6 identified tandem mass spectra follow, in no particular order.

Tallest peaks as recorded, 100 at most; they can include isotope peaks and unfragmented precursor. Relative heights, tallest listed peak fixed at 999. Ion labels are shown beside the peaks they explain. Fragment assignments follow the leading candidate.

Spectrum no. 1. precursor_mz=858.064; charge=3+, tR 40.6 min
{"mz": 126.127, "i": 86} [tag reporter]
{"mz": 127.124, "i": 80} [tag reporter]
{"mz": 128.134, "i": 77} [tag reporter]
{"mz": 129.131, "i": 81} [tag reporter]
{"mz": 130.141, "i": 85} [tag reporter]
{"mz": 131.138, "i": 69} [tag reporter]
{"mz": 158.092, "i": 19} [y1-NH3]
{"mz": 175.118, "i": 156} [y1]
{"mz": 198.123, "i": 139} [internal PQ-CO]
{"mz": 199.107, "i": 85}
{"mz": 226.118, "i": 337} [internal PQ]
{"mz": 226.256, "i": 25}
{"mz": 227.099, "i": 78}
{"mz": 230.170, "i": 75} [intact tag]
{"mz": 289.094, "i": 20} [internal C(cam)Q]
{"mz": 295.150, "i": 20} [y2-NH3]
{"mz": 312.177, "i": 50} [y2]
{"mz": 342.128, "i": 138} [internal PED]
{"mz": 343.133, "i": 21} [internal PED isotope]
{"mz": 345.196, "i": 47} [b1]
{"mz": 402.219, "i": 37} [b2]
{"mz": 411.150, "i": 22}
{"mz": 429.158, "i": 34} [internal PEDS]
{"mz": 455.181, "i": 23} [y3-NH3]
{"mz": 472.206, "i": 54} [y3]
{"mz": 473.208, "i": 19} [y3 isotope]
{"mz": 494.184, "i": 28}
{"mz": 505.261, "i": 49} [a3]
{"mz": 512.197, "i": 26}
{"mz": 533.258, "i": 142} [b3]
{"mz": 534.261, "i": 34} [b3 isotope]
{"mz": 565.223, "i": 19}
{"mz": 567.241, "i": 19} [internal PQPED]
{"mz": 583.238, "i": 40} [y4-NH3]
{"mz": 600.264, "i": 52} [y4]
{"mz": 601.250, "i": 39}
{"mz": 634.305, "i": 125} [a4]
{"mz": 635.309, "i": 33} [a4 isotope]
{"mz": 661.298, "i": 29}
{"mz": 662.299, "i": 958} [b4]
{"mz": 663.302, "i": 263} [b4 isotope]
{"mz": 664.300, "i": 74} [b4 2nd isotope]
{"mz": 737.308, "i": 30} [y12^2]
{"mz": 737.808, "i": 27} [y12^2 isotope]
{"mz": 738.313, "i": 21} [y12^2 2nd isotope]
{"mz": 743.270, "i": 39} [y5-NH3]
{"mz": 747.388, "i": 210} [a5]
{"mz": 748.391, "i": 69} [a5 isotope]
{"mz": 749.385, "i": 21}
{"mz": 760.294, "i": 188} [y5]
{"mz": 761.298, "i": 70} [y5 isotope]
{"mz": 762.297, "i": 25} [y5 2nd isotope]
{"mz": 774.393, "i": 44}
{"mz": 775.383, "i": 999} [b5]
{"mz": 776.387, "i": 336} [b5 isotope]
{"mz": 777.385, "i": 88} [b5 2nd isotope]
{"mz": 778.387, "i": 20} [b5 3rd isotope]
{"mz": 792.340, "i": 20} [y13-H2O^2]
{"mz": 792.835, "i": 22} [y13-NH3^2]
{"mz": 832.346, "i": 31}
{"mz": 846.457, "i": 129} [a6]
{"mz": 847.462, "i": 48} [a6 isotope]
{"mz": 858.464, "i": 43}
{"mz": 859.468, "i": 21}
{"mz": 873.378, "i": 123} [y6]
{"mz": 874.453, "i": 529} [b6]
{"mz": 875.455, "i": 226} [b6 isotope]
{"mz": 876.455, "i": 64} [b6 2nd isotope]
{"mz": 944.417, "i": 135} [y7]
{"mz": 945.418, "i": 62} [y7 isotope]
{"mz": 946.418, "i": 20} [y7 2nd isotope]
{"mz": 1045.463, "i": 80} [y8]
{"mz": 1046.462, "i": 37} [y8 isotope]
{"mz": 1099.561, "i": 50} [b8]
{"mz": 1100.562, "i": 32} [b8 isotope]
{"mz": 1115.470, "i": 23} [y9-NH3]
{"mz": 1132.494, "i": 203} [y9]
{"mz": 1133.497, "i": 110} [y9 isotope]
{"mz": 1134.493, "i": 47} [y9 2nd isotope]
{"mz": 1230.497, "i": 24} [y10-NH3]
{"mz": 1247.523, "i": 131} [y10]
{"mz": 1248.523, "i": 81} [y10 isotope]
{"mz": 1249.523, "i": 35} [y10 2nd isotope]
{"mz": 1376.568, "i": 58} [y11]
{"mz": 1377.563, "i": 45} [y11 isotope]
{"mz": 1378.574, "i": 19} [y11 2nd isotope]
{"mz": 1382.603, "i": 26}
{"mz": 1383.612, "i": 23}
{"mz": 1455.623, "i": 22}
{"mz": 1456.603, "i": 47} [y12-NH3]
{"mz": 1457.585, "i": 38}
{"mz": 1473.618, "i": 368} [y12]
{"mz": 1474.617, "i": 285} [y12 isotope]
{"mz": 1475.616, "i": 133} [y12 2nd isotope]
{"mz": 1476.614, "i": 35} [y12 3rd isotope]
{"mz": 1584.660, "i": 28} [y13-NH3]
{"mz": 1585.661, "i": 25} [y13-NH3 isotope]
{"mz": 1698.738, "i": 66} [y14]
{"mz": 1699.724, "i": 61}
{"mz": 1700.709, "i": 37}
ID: (tmt)-DGMELVPQPEDSTAIC(cam)QC(cam)HR
Certainty: 0.99
From protein: Protein O-glucosyltransferase 3 (POGLUT3, Q7Z4H8)
Position in protein: 480-499
Residues whose order the peaks leave open: P7-Q8

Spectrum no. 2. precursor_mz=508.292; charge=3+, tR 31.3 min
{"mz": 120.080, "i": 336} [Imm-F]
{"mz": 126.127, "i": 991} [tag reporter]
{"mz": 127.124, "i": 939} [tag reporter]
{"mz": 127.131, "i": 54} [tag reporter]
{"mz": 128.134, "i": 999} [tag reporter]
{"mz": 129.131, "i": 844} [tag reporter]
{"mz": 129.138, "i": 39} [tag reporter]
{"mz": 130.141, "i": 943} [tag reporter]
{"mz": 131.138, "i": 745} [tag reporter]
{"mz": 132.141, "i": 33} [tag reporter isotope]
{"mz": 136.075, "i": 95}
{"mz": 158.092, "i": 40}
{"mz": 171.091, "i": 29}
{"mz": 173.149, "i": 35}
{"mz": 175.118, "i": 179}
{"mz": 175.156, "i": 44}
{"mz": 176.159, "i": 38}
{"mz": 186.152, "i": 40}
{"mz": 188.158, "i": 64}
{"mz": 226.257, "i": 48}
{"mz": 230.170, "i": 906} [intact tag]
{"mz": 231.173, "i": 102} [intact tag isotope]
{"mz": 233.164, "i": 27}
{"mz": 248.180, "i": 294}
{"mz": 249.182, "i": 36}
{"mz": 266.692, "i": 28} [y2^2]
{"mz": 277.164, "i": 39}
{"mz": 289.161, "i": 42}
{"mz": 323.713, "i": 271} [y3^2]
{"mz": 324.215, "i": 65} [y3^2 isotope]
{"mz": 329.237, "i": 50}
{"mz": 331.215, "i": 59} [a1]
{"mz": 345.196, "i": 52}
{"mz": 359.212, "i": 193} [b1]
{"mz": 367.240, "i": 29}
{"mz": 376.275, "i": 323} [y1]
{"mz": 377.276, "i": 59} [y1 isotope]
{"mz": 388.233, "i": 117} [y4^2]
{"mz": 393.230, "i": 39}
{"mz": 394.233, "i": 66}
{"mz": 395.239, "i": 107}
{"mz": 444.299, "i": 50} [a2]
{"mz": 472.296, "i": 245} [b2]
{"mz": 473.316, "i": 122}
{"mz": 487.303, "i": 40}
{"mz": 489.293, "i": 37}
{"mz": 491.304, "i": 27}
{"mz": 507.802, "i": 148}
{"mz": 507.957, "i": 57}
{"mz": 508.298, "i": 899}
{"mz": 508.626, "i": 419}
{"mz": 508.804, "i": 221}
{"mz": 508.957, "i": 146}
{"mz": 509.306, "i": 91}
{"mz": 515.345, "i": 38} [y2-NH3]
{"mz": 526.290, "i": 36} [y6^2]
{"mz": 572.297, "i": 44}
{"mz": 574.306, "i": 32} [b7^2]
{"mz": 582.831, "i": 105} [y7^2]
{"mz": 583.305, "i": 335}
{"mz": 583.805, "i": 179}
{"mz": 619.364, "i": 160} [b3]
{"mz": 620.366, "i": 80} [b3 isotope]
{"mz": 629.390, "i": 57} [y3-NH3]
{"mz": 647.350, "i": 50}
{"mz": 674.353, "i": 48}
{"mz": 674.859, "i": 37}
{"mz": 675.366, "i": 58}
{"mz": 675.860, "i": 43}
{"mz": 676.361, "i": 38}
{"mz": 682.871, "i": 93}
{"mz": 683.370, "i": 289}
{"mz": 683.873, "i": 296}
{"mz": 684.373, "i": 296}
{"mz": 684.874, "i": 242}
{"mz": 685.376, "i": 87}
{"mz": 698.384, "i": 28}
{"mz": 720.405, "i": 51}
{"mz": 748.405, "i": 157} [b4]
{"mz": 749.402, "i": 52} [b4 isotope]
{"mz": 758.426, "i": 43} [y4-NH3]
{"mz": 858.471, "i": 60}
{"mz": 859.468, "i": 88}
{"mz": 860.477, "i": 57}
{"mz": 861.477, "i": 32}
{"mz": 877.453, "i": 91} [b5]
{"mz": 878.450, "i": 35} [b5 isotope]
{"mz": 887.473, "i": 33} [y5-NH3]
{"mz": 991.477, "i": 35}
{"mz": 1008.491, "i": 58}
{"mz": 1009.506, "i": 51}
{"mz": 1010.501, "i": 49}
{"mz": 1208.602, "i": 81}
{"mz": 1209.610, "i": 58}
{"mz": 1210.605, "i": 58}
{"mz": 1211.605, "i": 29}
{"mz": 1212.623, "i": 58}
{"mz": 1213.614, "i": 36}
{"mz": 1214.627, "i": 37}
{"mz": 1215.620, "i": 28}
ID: (tmt)-ELFEENRK(tmt)
Certainty: 0.99
From protein: Protein TASOR (TASOR, Q9UK61)
Position in protein: 621-628
Residues whose order the peaks leave open: none

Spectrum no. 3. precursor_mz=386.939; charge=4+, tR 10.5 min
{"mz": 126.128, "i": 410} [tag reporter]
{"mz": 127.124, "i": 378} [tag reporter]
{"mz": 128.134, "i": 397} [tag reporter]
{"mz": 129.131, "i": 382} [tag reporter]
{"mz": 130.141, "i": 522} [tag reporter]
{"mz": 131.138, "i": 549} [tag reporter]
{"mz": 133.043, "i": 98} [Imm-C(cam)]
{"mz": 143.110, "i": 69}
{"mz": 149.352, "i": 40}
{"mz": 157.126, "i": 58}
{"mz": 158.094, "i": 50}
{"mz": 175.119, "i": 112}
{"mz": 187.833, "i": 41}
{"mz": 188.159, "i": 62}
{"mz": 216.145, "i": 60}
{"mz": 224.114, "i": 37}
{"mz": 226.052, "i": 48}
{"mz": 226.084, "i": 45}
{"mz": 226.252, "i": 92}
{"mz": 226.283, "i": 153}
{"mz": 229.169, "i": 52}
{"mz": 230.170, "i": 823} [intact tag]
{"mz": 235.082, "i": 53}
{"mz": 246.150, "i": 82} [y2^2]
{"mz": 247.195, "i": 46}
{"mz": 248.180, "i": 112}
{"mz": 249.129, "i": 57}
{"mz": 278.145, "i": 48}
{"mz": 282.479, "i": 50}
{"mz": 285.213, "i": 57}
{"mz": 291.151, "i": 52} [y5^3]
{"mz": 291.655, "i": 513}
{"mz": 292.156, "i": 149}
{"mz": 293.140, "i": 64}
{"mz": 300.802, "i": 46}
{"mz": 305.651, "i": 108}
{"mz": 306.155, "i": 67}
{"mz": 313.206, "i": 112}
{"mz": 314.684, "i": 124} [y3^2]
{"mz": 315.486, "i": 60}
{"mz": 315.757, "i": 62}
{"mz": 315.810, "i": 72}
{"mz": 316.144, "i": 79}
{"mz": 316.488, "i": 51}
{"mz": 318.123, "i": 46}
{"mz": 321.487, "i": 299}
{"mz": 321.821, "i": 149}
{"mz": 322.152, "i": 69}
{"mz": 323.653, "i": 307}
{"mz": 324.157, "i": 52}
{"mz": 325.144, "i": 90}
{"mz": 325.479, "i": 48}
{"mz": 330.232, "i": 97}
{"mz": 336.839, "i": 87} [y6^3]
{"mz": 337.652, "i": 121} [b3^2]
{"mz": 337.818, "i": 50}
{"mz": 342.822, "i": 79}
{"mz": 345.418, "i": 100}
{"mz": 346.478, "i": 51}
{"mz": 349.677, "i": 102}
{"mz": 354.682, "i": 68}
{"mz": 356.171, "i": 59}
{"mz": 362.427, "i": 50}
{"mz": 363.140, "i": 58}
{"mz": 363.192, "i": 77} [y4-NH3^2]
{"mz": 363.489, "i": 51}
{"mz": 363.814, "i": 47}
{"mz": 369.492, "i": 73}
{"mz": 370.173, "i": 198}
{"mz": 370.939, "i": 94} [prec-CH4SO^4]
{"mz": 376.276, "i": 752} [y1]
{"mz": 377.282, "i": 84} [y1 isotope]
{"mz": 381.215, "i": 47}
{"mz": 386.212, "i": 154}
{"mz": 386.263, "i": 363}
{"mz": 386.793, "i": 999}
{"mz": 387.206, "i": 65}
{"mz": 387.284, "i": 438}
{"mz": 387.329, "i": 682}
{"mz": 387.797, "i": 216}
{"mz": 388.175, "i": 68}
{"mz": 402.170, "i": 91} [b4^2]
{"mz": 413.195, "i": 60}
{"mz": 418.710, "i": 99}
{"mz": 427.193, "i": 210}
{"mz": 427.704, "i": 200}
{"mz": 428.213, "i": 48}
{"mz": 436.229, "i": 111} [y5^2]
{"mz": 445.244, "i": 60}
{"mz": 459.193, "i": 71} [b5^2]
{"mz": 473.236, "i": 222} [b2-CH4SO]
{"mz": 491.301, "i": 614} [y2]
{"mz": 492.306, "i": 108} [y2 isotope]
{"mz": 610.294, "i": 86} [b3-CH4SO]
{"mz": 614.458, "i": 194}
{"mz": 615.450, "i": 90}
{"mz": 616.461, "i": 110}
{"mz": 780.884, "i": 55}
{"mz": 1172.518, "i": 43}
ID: (tmt)-M(ox)C(cam)HENHDK(tmt)
Certainty: 0.99
From protein: Zinc finger protein 148 (ZNF148, Q9UQR1)
Position in protein: 276-283
Residues whose order the peaks leave open: M1-C2

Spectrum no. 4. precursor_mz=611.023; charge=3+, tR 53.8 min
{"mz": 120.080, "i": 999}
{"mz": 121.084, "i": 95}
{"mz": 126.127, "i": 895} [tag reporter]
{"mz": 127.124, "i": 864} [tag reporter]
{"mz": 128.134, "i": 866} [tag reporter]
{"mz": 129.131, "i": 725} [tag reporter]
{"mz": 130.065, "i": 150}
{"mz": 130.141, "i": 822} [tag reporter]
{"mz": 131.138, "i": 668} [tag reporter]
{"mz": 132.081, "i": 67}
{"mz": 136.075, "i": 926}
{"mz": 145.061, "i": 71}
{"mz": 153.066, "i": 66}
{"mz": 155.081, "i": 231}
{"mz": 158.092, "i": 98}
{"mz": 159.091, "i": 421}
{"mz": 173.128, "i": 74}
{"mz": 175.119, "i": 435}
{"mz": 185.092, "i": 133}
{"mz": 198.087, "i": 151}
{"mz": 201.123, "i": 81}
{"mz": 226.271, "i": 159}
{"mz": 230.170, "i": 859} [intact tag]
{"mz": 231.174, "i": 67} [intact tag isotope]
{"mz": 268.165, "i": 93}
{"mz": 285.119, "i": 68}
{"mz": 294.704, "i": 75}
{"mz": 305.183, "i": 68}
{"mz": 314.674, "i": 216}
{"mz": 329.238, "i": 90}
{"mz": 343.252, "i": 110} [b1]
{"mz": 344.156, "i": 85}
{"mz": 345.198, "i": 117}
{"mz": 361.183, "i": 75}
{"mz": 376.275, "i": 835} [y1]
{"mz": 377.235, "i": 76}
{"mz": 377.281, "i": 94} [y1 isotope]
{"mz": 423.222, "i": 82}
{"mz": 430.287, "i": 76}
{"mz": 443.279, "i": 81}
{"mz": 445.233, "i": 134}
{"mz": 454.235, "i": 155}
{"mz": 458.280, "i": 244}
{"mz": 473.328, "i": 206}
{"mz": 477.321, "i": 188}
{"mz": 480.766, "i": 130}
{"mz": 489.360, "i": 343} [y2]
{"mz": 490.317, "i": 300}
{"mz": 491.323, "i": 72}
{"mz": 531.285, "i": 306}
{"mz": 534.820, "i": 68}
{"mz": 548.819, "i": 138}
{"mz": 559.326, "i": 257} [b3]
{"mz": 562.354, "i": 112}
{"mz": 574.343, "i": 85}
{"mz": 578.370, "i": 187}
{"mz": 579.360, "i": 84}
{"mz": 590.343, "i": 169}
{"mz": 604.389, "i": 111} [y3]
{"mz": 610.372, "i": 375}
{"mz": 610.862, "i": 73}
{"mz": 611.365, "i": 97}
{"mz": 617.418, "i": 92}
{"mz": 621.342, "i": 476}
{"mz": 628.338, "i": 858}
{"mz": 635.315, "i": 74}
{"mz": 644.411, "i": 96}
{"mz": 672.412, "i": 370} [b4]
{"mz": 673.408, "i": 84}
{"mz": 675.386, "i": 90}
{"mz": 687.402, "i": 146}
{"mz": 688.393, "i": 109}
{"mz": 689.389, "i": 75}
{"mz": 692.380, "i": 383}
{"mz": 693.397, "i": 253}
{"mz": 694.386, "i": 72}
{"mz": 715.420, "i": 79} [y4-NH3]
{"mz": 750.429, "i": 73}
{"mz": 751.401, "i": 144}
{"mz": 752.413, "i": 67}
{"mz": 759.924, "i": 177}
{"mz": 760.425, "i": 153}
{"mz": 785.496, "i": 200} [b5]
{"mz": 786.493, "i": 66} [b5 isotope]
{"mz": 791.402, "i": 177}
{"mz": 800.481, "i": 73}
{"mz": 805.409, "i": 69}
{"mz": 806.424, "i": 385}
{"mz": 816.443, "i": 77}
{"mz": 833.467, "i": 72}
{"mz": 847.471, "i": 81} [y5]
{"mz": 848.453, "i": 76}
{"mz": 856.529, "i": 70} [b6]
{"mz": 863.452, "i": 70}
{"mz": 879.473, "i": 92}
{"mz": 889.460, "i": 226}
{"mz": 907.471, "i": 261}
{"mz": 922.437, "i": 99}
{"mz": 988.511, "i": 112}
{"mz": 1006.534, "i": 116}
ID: (tmt)-LESILAQDQDLK(tmt)
Certainty: 0.90
From protein: Probable ATP-dependent RNA helicase DDX10 (DDX10, Q13206)
Position in protein: 454-465
Residues whose order the peaks leave open: E2-S3, D8-Q9

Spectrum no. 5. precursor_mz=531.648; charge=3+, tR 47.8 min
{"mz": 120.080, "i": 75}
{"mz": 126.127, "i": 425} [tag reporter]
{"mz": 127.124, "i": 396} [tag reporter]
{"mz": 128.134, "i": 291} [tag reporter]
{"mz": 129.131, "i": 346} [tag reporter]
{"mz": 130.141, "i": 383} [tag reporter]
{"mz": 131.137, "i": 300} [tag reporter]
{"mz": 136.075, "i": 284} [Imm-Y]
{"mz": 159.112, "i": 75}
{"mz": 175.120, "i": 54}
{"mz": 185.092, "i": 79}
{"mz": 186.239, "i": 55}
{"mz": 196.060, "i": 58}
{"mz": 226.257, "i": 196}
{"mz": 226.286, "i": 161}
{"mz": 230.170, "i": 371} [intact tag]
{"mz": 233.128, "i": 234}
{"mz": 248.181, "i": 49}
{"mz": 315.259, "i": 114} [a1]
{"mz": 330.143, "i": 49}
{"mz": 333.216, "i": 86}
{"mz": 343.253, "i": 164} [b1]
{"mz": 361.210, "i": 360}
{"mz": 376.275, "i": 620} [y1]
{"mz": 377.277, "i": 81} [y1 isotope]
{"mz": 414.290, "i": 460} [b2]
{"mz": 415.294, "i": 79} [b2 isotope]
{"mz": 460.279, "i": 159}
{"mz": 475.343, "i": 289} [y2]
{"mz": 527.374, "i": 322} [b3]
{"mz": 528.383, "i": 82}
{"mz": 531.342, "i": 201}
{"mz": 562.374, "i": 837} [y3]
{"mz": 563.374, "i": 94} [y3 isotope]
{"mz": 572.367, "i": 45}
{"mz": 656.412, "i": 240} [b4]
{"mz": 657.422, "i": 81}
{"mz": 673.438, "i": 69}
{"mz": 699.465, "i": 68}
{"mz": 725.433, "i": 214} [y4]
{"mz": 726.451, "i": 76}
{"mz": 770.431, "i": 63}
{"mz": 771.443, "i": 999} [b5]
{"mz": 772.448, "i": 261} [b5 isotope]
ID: (tmt)-IAIEDPYSVK(tmt)
Certainty: 0.99
From protein: Terminal uridylyltransferase 7 (TUT7, Q5VYS8)
Position in protein: 593-602
Residues whose order the peaks leave open: none

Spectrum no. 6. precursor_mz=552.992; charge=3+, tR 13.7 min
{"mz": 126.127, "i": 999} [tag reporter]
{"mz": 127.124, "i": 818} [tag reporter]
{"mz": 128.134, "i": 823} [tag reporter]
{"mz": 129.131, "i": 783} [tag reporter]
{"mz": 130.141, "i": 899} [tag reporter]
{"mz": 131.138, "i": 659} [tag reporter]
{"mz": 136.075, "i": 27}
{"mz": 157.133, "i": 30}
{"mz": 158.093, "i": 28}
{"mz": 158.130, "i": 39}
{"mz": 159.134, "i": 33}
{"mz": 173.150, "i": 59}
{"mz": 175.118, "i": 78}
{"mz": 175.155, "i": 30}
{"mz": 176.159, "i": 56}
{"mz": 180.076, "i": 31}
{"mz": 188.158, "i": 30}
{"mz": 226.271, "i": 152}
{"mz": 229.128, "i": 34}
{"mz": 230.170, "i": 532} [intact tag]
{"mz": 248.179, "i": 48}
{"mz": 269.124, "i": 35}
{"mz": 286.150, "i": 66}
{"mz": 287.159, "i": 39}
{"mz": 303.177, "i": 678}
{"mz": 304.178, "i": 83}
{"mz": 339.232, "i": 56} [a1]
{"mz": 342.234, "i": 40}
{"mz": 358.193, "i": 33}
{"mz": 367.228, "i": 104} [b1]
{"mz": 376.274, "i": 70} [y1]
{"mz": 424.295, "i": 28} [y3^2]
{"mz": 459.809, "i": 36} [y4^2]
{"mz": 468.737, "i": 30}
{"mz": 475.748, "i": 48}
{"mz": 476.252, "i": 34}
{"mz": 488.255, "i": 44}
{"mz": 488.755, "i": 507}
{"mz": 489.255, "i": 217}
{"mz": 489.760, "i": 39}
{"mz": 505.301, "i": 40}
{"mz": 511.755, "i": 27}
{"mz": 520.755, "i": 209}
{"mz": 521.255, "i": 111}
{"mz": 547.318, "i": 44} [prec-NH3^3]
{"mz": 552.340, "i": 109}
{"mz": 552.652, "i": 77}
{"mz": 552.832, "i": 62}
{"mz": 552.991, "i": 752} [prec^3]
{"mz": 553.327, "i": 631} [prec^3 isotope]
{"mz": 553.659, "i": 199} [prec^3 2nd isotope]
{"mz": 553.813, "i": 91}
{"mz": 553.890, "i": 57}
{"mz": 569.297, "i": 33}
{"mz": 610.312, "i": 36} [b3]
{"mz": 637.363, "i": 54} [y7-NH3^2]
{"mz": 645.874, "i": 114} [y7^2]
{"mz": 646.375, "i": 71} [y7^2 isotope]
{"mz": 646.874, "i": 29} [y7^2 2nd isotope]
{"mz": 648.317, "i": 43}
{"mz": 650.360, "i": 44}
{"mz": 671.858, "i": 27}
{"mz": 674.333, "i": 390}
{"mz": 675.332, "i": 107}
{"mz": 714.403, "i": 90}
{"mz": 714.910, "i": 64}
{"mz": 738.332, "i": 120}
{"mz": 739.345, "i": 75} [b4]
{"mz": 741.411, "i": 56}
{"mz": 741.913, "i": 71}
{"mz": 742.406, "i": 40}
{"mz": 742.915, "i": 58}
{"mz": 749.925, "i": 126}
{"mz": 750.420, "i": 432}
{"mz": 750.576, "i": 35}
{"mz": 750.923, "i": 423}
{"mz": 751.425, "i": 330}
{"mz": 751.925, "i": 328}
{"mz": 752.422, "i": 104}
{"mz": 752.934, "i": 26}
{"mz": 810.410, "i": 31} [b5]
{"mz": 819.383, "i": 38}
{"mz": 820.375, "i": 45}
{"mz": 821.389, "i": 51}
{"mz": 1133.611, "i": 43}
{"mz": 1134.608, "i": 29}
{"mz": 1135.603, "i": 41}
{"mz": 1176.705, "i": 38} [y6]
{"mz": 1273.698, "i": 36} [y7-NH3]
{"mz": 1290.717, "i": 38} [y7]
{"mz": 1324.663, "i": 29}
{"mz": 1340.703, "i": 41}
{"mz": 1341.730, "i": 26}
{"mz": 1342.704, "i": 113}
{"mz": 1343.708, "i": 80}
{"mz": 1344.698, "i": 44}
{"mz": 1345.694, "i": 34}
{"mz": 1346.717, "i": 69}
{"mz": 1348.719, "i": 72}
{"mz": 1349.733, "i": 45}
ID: (tmt)-HNEEANK(tmt)K(tmt)
Certainty: 0.90
From protein: Chromosome alignment-maintaining phosphoprotein 1 (CHAMP1, Q96JM3)
Position in protein: 791-798
Residues whose order the peaks leave open: N6-K7

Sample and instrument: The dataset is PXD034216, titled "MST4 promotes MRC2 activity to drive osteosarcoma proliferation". Material from Homo sapiens was analysed. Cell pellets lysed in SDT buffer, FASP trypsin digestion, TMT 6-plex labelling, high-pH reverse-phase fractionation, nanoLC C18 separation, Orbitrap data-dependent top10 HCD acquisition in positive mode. The protease here was trypsin. Acquisition details: instrument Orbitrap Fusion, fragmentation HCD.